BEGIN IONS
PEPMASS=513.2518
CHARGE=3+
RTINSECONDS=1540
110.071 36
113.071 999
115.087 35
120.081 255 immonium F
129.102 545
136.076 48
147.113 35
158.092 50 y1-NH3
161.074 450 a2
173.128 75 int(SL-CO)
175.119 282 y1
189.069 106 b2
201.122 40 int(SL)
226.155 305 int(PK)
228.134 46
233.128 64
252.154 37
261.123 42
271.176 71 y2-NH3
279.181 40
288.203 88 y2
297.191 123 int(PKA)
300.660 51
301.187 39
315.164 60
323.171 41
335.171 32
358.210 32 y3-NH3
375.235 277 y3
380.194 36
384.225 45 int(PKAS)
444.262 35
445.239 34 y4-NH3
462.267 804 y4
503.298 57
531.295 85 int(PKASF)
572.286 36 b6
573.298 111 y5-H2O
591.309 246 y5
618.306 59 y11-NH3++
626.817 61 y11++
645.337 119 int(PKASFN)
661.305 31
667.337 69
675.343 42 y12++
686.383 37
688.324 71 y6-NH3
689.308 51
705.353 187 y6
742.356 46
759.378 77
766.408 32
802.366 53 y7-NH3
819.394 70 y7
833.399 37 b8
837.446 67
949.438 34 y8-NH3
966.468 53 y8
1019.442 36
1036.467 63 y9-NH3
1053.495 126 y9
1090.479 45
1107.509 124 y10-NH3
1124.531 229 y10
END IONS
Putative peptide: GMPKASFNNESSLR
Conf.: almost certain
Could also be: n/a
PTMs: none
Calculated mass: 1536.7355 Da
Intensity explained: 64%
Stretches of unproven order: G1-M2

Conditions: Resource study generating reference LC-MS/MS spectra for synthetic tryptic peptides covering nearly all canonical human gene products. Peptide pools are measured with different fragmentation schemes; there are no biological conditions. Recorded for this sample: run type: standard. Fragmentation = HCD. Sample: chemically synthesised peptides.